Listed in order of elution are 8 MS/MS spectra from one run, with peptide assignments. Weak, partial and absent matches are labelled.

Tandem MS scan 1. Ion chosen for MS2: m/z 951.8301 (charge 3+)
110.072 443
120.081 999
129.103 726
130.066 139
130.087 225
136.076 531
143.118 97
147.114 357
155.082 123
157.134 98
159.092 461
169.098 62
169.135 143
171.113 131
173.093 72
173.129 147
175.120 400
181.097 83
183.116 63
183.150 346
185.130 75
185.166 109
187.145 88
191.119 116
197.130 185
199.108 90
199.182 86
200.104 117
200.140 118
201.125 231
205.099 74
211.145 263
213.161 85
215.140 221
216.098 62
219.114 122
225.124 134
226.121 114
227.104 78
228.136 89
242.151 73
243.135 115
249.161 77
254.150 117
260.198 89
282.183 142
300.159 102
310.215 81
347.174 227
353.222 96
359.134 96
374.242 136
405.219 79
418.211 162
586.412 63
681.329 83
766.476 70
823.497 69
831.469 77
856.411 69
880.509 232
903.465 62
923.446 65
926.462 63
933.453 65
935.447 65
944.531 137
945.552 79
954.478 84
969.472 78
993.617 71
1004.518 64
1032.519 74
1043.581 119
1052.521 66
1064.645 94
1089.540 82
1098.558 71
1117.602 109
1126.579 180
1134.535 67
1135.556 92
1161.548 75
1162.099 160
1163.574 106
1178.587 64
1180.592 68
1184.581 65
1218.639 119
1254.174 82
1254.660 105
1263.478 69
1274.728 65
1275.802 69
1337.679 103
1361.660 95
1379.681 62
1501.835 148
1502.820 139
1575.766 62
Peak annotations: {"120.081": "F immonium", "129.103": "y1-H2O", "136.076": "Y immonium", "110.072": "H immonium", "147.114": "y1", "347.174": "b3", "130.087": "y1-NH3", "1126.579": "y21++", "418.211": "b4", "1162.099": "y22++", "374.242": "y3", "219.114": "b2", "1218.639": "y23++", "191.119": "a2", "260.198": "y2", "242.151": "int(LAG)", "216.098": "int(GGT)"}
Rank 1: FAQALAGMGYELVSGGTENHLVLVNLK plus a sodium ion in place of a proton (+21.982 Da), site not determined
How sure: tentative

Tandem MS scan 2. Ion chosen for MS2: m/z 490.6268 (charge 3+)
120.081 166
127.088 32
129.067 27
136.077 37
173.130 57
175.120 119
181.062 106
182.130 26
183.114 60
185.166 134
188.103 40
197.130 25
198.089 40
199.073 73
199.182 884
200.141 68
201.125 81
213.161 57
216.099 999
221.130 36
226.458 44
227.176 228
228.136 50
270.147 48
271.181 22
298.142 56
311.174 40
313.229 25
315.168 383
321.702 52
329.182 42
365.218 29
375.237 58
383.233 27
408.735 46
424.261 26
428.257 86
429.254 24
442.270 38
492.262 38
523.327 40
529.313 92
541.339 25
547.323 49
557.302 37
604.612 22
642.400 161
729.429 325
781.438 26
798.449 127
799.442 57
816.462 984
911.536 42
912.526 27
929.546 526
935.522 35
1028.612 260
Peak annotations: -
Rank 1: unknown

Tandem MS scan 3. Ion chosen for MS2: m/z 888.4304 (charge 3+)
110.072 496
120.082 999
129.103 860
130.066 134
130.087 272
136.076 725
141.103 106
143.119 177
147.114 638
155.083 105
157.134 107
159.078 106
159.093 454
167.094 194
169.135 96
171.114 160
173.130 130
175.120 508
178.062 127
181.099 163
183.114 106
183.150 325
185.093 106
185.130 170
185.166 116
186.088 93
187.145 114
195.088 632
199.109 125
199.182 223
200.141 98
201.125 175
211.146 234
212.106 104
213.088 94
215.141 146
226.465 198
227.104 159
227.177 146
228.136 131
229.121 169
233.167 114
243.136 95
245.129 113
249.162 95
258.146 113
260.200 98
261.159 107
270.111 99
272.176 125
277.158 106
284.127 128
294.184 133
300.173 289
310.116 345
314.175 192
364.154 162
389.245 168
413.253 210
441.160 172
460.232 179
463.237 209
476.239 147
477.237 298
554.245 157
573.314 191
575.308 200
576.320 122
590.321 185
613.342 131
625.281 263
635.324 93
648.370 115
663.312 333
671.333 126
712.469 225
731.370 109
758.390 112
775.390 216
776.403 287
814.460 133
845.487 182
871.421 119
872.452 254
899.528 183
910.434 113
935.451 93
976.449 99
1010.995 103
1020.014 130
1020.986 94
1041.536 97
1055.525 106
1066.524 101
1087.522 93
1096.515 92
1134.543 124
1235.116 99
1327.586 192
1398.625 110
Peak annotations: {"120.082": "F immonium", "129.103": "y1-H2O", "147.114": "y1", "195.088": "b2", "110.072": "H immonium", "159.093": "W immonium", "310.116": "b3", "130.087": "y1-NH3", "625.281": "b6", "712.469": "y6", "167.094": "a2", "441.160": "b4", "389.245": "y3", "554.245": "b5", "130.066": "y2-NH3++", "1020.014": "y18++", "258.146": "y2-H2O", "1055.525": "y19++", "1010.995": "y18-H2O++", "1235.116": "y22++"}
Rank 1: GHDMLAPFTAGWQSTDVDPLIIEK plus a sodium ion in place of a proton (+21.982 Da), site not determined
How sure: tentative

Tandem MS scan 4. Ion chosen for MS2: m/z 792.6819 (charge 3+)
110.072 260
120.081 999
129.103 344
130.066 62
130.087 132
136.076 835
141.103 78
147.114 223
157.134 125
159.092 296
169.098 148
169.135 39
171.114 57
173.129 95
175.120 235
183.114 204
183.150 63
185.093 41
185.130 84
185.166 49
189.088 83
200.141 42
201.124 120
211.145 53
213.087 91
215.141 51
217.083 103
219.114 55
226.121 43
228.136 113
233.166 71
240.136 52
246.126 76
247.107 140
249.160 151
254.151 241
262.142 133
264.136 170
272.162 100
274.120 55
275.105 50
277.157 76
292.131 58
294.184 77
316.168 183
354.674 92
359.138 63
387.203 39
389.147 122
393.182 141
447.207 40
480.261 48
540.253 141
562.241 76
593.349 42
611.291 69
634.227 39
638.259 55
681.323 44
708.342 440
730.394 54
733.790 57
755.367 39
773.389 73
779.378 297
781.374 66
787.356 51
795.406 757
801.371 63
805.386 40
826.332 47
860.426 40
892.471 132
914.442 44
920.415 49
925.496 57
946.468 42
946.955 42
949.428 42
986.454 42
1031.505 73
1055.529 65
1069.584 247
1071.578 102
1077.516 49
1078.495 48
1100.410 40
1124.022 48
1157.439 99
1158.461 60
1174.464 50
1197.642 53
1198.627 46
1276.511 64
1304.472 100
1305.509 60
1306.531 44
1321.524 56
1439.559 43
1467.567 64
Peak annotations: {"120.081": "F immonium", "136.076": "Y immonium", "708.342": "y6", "129.103": "y1-H2O", "779.378": "y7", "147.114": "y1", "316.168": "int(PAF)", "264.136": "a2", "249.160": "int(YI-CO)", "169.098": "int(AP)", "540.253": "y4", "393.182": "y3", "262.142": "y2", "892.471": "y8", "130.087": "y1-NH3", "157.134": "int(IA-CO)", "389.147": "b3-NH3", "1304.472": "b11-NH3", "1157.439": "b10-NH3", "354.674": "y6++", "185.130": "int(IA)", "141.103": "int(AP-CO)", "562.241": "int(PAFMD)", "277.157": "int(YI)", "611.291": "y5", "1055.529": "y9", "1467.567": "b12-NH3", "292.131": "b2", "1321.524": "b11", "274.120": "b2-H2O", "219.114": "int(AF)", "240.136": "int(APA)", "215.141": "int(TL)", "275.105": "b2-NH3", "1174.464": "b10", "920.415": "y16++", "1100.410": "b9-NH3", "447.207": "int(PAFM)", "387.203": "int(APAF)", "755.367": "y13++", "634.227": "b5-H2O"}
Rank 1: QYNMDNTLDGFYIAPAFMDK with a sodium ion in place of a proton (+21.982 Da); the site is not settled
How sure: fairly confident

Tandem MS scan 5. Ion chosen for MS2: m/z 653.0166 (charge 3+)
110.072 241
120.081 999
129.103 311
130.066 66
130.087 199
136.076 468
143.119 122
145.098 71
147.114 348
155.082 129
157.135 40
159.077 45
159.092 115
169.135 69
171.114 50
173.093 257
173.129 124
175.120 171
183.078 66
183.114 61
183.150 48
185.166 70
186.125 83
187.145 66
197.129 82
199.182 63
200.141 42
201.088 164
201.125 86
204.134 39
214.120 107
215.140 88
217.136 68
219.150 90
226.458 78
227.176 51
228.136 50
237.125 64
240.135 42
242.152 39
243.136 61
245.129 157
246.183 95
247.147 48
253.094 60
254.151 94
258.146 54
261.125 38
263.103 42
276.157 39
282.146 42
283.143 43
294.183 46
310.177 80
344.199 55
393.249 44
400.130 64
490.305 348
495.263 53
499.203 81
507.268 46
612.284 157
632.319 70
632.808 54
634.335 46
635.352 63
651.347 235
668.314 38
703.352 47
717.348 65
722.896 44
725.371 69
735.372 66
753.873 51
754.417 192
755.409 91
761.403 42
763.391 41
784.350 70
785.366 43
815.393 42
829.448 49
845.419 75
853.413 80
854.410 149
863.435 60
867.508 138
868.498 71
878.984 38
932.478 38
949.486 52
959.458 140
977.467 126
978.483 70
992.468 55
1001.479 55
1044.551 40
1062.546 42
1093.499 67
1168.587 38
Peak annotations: -
Rank 1: unknown

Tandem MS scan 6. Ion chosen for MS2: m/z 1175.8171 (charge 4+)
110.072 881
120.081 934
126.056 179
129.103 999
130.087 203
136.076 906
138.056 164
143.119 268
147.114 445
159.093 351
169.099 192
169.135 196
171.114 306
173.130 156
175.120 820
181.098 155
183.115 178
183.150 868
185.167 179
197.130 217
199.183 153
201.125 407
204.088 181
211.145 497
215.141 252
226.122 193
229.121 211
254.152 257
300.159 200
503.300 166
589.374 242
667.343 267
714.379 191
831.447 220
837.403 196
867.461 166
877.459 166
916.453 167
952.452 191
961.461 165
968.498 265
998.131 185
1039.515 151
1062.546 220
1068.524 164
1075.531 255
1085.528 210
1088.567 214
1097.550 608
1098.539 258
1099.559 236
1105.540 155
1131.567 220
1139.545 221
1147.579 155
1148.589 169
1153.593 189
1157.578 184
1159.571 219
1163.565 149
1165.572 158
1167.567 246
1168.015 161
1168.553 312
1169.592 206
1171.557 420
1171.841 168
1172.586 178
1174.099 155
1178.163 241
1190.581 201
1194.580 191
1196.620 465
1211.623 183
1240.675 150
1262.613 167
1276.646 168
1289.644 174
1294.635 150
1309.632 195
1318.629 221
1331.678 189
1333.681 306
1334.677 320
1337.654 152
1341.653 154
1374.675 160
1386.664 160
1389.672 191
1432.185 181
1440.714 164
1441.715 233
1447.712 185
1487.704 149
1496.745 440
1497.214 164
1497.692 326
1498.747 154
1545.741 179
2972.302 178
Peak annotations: {"120.081": "F immonium", "136.076": "Y immonium", "110.072": "H immonium", "175.120": "y1", "1097.550": "y9", "1196.620": "y10", "1496.745": "y12", "1171.557": "precursor-NH3++++", "201.125": "a2", "1334.677": "y11 isotope", "1168.553": "b20++", "1333.681": "y11", "667.343": "y11++", "968.498": "y8", "1075.531": "b18++", "589.374": "y5", "229.121": "b2", "300.159": "b3", "1309.632": "b23-NH3++", "1389.672": "y24++", "998.131": "b26+++", "1211.623": "y21++", "1432.185": "b25++", "1262.613": "b11-NH3", "867.461": "y7", "1374.675": "b24++", "1174.099": "y20-H2O++", "1487.704": "b26-H2O++"}
Rank 1: EVADYLGTRHHEFHFT(-18.01)VQEGIDALDEVIYHVETYDVTTIR
How sure: doubtful
Alternatives: EVADYLGT(-18.01)RHHEFHFTVQEGIDALDEVIYHVETYDVTTIR - doubtful; EVAD(-18.01)YLGTRHHEFHFTVQEGIDALDEVIYHVETYDVTTIR - doubtful; EVADYLGTRHHE(-18.01)FHFTVQEGIDALDEVIYHVETYDVTTIR - doubtful
The peaks do not settle the modification site.

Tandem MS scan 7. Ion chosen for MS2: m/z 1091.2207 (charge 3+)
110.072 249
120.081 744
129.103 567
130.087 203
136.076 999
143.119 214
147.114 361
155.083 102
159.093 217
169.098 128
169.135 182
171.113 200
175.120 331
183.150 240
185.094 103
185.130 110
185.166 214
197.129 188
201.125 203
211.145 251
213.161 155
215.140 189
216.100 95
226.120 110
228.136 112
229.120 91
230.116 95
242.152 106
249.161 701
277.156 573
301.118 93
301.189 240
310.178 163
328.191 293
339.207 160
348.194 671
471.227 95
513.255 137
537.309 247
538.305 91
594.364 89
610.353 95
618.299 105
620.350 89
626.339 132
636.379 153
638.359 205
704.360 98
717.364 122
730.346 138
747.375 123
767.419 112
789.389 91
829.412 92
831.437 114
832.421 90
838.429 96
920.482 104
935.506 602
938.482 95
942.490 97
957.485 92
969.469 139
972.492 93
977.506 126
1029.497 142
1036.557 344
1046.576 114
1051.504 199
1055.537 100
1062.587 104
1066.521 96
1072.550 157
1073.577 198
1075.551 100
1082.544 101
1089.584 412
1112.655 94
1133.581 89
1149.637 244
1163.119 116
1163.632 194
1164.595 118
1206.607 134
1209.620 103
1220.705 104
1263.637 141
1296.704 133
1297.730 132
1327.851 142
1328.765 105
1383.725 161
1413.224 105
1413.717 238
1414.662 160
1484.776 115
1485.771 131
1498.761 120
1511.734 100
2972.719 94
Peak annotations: -
Rank 1: no reliable match

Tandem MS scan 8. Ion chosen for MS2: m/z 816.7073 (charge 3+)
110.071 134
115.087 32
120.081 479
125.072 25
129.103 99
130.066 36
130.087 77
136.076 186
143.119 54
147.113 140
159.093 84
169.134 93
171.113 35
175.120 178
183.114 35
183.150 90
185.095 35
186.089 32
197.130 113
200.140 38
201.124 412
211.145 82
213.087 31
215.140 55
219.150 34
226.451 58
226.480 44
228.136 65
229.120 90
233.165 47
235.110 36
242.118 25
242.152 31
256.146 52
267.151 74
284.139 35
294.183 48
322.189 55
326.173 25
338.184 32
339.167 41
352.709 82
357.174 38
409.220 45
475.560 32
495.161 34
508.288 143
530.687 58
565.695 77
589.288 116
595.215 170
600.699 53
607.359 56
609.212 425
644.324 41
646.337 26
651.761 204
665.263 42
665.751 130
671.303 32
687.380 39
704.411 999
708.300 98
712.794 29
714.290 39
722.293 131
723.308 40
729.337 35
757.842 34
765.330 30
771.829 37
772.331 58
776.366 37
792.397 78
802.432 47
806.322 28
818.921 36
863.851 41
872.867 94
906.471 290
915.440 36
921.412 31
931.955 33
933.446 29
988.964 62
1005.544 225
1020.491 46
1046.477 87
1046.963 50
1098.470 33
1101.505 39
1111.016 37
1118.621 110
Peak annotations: {"704.411": "y6", "120.081": "F immonium", "201.124": "a2", "906.471": "y8", "1005.544": "y9", "175.120": "y1", "508.288": "y4", "197.130": "int(PV)", "1118.621": "y10", "169.134": "int(PV-CO)", "229.120": "b2", "1046.477": "y19++", "352.709": "y6++", "792.397": "y15++", "988.964": "y18++", "607.359": "y5", "322.189": "y2", "409.220": "y3", "339.167": "b3-H2O", "1101.505": "y20-H2O++", "687.380": "y6-NH3", "357.174": "b3", "235.110": "int(SF)", "185.095": "int(DP-CO)", "186.089": "int(GGA)", "213.087": "int(DP)", "242.152": "int(LQ)"}
Rank 1: DLQDDFMGGAEIIVSDPVVSFR, carrying a calcium ion in place of two protons (+37.947 Da) at an undetermined site
How sure: fairly confident

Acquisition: Protein cleavage by trypsin. Note that fragmentation was by HCD.